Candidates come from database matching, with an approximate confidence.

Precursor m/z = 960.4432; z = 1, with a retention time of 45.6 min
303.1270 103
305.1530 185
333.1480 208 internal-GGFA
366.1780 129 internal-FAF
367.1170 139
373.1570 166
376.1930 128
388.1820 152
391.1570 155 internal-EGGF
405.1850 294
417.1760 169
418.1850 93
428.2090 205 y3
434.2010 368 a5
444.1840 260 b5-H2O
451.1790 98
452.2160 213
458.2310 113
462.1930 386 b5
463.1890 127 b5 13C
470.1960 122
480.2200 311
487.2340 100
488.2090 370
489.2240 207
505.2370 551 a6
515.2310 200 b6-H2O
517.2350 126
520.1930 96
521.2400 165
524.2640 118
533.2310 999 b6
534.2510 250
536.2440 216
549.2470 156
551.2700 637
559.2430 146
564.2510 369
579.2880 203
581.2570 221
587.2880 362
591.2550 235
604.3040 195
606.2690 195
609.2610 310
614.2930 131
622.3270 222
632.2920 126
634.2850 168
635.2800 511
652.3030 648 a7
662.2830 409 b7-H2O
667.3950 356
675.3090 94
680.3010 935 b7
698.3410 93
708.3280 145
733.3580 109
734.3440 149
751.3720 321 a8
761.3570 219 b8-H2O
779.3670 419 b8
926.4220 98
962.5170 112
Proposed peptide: AEGGFAFVY [confident]
Elemental formula: C47H61N9O13
Theoretical neutral mass: 959.4389 Da
Explained intensity: 41%
Bond coverage: 4 of 8
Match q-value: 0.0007
Neutral mass: 959.436 Da

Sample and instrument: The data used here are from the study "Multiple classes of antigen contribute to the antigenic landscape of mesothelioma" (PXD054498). The specimen is from Homo sapiens. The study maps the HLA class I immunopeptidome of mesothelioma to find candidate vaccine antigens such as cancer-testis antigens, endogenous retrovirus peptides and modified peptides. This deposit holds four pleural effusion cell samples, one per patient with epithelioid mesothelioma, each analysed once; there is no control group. Sample conditions: material: pleural effusion cells; clinical group: epithelioid malignant pleural mesothelioma; extract: HLA class I peptides (W6/32 immunoprecipitation). The peptides were measured without protease digestion. The instrument was Bruker Daltonics timsTOF series.